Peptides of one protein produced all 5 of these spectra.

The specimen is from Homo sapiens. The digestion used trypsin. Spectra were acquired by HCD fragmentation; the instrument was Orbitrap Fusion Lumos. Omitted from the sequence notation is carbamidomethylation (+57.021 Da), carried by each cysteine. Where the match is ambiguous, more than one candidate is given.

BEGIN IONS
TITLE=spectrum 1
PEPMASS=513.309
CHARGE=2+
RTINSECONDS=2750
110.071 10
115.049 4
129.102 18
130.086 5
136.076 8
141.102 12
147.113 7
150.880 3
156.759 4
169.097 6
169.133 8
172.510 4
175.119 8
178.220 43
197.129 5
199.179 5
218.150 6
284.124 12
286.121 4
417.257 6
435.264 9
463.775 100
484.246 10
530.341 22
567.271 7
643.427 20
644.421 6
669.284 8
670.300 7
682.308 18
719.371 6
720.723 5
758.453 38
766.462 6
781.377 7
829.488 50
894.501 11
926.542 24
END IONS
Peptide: VPADLLK(gg)R [99%]
Interpreted peaks: {"y1": 175.119, "y2": 417.257, "y3": 530.341, "y4": 643.427, "y5": 758.453, "y6": 829.488, "y7": 926.542, "y7++": 463.775, "b2": 197.129, "a2": 169.133, "internal PA-CO": 141.102, "internal PA": 169.097, "internal PAD": 284.124}

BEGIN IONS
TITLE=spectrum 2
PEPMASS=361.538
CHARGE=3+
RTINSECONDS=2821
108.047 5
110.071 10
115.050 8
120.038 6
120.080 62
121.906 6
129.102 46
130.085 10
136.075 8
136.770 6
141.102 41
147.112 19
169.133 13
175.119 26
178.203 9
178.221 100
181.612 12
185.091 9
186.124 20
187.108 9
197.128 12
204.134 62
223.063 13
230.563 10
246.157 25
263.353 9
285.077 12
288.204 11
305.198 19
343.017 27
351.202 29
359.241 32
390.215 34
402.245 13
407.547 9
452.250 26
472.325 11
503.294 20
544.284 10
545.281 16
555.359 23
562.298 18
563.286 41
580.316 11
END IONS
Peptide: K(gg)FIQTFGK [99%]
Interpreted peaks: {"y1": 147.112, "y2": 204.134, "y3": 351.202, "y4": 452.250, "b2": 390.215, "b3": 503.294, "y1-H2O": 129.102, "y1-NH3": 130.085, "y2-H2O": 186.124, "y2-NH3": 187.108, "y5-H2O": 562.298, "y5-NH3": 563.286, "imm F": 120.080}

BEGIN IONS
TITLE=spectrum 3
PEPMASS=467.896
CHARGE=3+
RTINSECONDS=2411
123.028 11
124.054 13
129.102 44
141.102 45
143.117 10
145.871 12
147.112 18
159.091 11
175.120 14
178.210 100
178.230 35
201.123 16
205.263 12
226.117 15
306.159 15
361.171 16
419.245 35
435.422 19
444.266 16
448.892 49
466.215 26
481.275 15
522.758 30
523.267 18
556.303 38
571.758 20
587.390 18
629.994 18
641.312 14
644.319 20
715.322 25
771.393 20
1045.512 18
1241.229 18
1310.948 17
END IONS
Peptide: K(gg)DLCNTHLMR [99%]
Interpreted peaks: {"y1": 175.120, "y2": 306.159, "y3": 419.245, "y4": 556.303, "y6": 771.393, "y7++": 466.215, "y8++": 522.758, "y9-NH3++": 571.758}

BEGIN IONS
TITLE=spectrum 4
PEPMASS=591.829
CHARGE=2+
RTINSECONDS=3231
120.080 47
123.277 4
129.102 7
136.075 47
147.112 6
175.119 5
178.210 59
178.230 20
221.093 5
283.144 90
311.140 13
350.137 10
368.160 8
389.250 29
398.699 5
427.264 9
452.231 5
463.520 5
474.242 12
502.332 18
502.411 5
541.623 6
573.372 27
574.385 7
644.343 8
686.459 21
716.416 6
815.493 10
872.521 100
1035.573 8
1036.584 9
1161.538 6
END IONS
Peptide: FYGELALK(gg)K [99%]
Interpreted peaks: {"y1": 147.112, "y2": 389.250, "y3": 502.332, "y4": 573.372, "y5": 686.459, "y6": 815.493, "y7": 872.521, "y8": 1035.573, "b2": 311.140, "b3": 368.160, "y1-H2O": 129.102, "a2": 283.144, "internal YG": 221.093, "internal YGE": 350.137, "internal ALK(gg)": 427.264, "imm F": 120.080, "imm Y": 136.075, "y8 13C": 1036.584}

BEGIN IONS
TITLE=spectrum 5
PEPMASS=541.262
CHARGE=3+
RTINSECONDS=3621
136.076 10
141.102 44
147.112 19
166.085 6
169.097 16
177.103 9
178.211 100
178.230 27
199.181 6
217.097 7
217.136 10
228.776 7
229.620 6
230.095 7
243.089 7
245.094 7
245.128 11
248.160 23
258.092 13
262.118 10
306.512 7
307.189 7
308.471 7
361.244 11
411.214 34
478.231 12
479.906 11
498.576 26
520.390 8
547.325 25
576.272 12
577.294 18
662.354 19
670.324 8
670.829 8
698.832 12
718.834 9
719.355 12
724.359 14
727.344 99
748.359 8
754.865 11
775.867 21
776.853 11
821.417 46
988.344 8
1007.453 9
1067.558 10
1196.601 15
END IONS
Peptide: APPCEYK(gg)DWLTK [99%]
Interpreted peaks: {"y1": 147.112, "y2": 248.160, "y3": 361.244, "y4": 547.325, "y5": 662.354, "y7": 1067.558, "y8": 1196.601, "y10++": 727.344, "y11++": 775.867, "b2": 169.097, "y10-NH3++": 718.834, "a2": 141.102, "imm Y": 136.076}

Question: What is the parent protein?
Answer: DNA-dependent protein kinase catalytic subunit (PRKDC, P78527).